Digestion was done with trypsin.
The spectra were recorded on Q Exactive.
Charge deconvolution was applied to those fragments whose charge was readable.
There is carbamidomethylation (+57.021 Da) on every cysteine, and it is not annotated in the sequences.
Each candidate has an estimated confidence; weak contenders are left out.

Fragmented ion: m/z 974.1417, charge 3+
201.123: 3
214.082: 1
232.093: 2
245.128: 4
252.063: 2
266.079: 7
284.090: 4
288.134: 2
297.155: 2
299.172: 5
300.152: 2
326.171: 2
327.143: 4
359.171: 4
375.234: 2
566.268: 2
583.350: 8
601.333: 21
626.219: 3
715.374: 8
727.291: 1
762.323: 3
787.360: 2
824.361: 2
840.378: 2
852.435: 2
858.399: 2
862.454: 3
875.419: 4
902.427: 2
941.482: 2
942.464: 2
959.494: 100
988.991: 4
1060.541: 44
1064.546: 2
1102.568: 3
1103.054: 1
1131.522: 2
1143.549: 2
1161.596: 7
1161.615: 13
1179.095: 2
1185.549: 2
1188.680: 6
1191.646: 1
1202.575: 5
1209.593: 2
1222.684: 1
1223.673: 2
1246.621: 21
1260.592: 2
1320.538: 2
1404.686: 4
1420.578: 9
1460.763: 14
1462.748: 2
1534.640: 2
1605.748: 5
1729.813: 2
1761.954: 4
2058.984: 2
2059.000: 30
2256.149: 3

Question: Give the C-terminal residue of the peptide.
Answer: Arginine [R].

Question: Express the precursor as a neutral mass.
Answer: Computed: 2919.403 Da. Method: (m/z − 1.00728) × 3.

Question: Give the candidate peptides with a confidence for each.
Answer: SGSISSNELQQALSNGTWTPFNPETVR
Certainty: 0.99

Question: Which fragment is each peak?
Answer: 375.23 is y3; 601.33 is y5; 715.37 is y6; 862.45 is y7; 959.49 is y8; 1060.54 is y9; 1246.62 is y10; 1404.69 is y12; 1605.75 is y14; 232.09 is b3; 762.32 is b8; 875.42 is b9; 1131.52 is b11; 1202.58 is b12; 2058.98 is b20; 941.48 is y8-H2O; 942.46 is y8-NH3; 214.08 is b3-H2O; 858.40 is b9-NH3; 1185.55 is b12-NH3; 201.12 is internal SI; 245.13 is internal PF; 288.13 is internal TW; 359.17 is internal PFN